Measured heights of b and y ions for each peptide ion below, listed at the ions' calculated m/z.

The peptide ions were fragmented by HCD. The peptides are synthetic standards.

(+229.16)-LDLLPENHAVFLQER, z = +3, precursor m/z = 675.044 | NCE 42
175.119,310(y1)  273.156,20(y4++)
304.162,70(y2)  343.254,110(b1)
432.220,70(y3)  458.281,999(b2)
500.272,20(y8++)  545.304,100(y4)
571.365,799(b3)  581.327,80(b8++)
616.845,50(b9++)  666.380,10(b10++)
670.341,10(y11++)  684.449,809(b4)
692.373,290(y5)  781.502,20(b5)
791.441,370(y6)  862.478,350(y7)
910.545,110(b6)  999.537,60(y8)
1024.588,120(b7)  1113.580,30(y9)
1242.623,10(y10)  1339.675,30(y11)

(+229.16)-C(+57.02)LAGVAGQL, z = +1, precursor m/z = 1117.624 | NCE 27
390.201,170(b1)  503.285,330(b2)
574.322,539(b3)  631.344,340(b4)
728.430,40(y8)  730.412,999(b5)
801.449,749(b6)  858.471,300(b7)
986.529,529(b8)

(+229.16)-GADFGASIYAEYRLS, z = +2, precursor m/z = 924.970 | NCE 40
287.192,310(b1)  358.229,200(b2)
375.235,80(y3)  473.256,999(b3)
538.298,569(y4)  620.324,170(b4)
667.341,30(y5)  677.346,260(b5)
738.378,60(y6)  748.383,320(b6)
815.907,130(b13++)  835.415,539(b7)
901.441,80(y7)  948.499,300(b8)
1101.557,60(y9)  1111.562,110(b9)
1182.599,70(b10)  1229.616,50(y11)
1311.642,50(b11)  1376.684,160(y12)

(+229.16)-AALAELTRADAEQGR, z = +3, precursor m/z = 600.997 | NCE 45
175.119,659(y1)  232.140,190(y2)
301.207,549(b1)  360.199,689(y3)
372.244,919(b2)  451.726,40(y8++)
485.328,979(b3)  489.242,110(y4)
502.249,30(y9++)  556.366,859(b4)
558.791,140(y10++)  560.279,999(y5)
563.843,10(b9++)  621.356,470(b10++)
656.875,80(b11++)  658.831,30(y12++)
675.306,210(y6)  685.408,799(b5)
715.373,20(y13++)  721.396,120(b12++)
746.343,330(y7)  750.892,30(y14++)
785.425,20(b13++)  798.492,130(b6)
813.936,30(b14++)  899.540,30(b7)

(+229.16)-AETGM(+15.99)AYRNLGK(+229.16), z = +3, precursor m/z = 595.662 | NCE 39
301.207,333(b1)  376.276,222(y1)
430.250,333(b2)  433.297,999(y2)
490.298,222(y6++)  525.817,444(y7++)
531.298,333(b3)  546.381,333(y3)
588.319,444(b4)  660.424,333(y4)
806.392,111(b6)

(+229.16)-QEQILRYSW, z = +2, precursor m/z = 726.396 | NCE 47
205.097,130(y1)  292.129,100(y2)
358.229,260(b1)  487.271,500(b2)
499.303,20(b6++)  611.294,40(y4)
615.330,999(b3)  724.378,40(y5)
728.414,300(b4)  837.462,20(y6)
841.498,120(b5)  965.520,50(y7)
1094.563,40(y8)

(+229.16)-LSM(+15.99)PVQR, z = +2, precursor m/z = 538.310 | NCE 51
175.119,999(y1)  303.178,124(y2)
343.254,463(b1)  430.286,865(b2)
499.299,360(y4)  577.322,144(b3)

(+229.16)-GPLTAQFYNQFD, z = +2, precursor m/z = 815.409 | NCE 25
281.113,288(y2)  409.172,96(y3)
497.328,192(b3)  523.215,154(y4)
598.376,192(b4)  669.413,346(b5)
797.472,999(b6)  944.540,826(b7)
1107.604,615(b8)  1221.646,288(b9)
1349.705,288(b10)

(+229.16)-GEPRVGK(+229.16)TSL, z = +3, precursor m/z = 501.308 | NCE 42
132.102,30(y1)  219.134,50(y2)
287.192,160(b1)  335.198,100(b4++)
416.234,999(b2)  513.287,20(b3)
543.845,729(y8++)  677.440,30(y4)
734.461,110(y5)  825.478,30(b6)
833.529,70(y6)